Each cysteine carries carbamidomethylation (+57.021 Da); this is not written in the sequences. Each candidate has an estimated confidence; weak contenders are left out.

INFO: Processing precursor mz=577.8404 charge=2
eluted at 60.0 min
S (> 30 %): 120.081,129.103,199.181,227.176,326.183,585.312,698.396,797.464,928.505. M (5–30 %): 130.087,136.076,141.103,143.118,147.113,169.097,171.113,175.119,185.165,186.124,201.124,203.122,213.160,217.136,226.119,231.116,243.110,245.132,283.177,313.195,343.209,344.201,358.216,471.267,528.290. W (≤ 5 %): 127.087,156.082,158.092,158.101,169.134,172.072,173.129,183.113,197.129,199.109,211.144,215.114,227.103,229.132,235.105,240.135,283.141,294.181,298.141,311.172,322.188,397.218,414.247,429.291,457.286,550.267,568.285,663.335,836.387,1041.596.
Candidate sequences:
1. IIMVIGGGAPAR (99%)
PTMs: none; Calculated mass: 1153.6641 Da; Precursor error: +1.8 ppm; Backbone bonds with an ion: 10 of 11; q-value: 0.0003; From protein: Uridylate kinase (TDE_2085, Q73KY2); Species: Treponema denticola; Observed mass: 1153.666 Da
Identified fragments:
int(AP-28) 141.103
int(IG-28) 143.118
y1-17 158.092
int(AP) 169.097
int(IG) 171.113
int(GGG) 172.072
y1 175.119
int(VI-28) 185.165
a2 199.181
int(MV-28) 203.122
int(VI) 213.160
int(IM-28) 217.136
int(GAP) 226.119
b2 227.176
y2-17 229.132
int(MV) 231.116
int(APA) 240.135
int(GGGA) 243.110
int(IM) 245.132
int(GGAP) 283.141
y3-17 326.183
y3 343.209
int(IMV) 344.201
b3 358.216
y4-17 397.218
y4 414.247
a4 429.291
b4 457.286
y5 471.267
y6 528.290
y7-17 568.285
y7 585.312
y8 698.396
y9 797.464
y10 928.505
y11 1041.596

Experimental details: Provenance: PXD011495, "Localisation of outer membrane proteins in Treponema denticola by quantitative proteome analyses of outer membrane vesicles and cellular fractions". Taxonomy: Treponema denticola ATCC 35405. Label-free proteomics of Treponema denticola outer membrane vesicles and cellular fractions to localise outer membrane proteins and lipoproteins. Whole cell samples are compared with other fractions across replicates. Recorded for this sample: strain: ATCC 35405. Digestion protease: trypsin. Instrument: Q Exactive (fragmentation by HCD).